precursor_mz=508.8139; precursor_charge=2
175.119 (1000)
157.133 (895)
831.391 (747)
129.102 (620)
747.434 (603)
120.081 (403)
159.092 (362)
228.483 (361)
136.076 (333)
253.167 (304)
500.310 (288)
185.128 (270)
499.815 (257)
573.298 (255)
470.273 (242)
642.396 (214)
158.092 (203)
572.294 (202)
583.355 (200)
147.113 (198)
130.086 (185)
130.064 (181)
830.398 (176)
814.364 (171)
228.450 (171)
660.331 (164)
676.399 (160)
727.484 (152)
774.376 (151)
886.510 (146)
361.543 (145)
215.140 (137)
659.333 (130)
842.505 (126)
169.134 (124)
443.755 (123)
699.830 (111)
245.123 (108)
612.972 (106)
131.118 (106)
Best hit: LRASLTLSR [high]
Modifications: none
Elemental formula: C43H81N15O13
Monoisotopic mass: 1015.6138 Da
Mass error: -0.6 ppm
Intensity explained: 30%
Bond coverage: 4 of 8
Source protein: Transmembrane protein 177 (TMEM177, Q53S58)
Position in protein: 139-147
Peak annotations:
- 158.092: y1-NH3
- 175.119: y1
- 245.123: y2-NH3
- 253.167: b2-NH3
- 443.755: y8-NH3++
- 499.815: parent-H2O++
- 642.396: b6
- 676.399: y6
- 747.434: y7
- 842.505: b8
- 886.510: y8-NH3

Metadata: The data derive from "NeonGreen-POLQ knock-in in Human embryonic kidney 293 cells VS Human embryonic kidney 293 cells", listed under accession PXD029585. Species: Homo sapiens. The sample: strain: HEK-293T; material: nuclear extract; extract: mNeonGreen-Trap immunoprecipitation. Peptides were produced with trypsin as the protease. Spectra were recorded on Orbitrap Exploris 480 using HCD fragmentation.